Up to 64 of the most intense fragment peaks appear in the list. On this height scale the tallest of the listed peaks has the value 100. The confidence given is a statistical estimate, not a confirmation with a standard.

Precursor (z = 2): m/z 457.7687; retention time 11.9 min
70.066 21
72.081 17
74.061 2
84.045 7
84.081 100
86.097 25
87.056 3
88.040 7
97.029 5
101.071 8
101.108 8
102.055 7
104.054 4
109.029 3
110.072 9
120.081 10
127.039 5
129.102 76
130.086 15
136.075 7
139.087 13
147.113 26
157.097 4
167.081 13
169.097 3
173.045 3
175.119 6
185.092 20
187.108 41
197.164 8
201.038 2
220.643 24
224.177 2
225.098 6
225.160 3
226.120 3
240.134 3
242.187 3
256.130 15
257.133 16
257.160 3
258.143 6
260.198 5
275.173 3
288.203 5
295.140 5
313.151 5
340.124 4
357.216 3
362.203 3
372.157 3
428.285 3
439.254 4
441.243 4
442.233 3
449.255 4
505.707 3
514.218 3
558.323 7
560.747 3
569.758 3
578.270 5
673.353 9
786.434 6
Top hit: KLDVPSQK (99%)
Modified residues: none
Molecular formula: C40H71N11O13
Theoretical neutral mass: 913.5233 Da
Matched intensity: 59%
Bond coverage: 6 of 7
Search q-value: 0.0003
Species: Plasmodium falciparum
Annotation:
y1: 147.113
y2: 275.173
y3: 362.203
y5: 558.323
y6: 673.353
y7: 786.434
b2: 242.187
b3: 357.216
y1-18: 129.102
y1-17: 130.086
y2-18: 257.160
y2-17: 258.143
y4-18: 441.243
y4-17: 442.233
b2-18: 224.177
b2-17: 225.160
b4-17: 439.254
a1: 101.108
parent-17(2+): 449.255
int. PSQ-18: 295.140
int. PSQ: 313.151
Imm-P: 70.066
Imm-V: 72.081
Imm-Q-17: 84.045
Imm-K-17: 84.081
Imm-L/I: 86.097
Imm-D: 88.040
Imm-Q: 101.071

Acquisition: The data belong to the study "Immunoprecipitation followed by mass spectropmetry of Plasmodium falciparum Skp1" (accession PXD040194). The sample originates from Plasmodium falciparum 3D7. The proteins had been digested by trypsin. The fragmentation method was HCD, and the measurements were made on Q Exactive HF.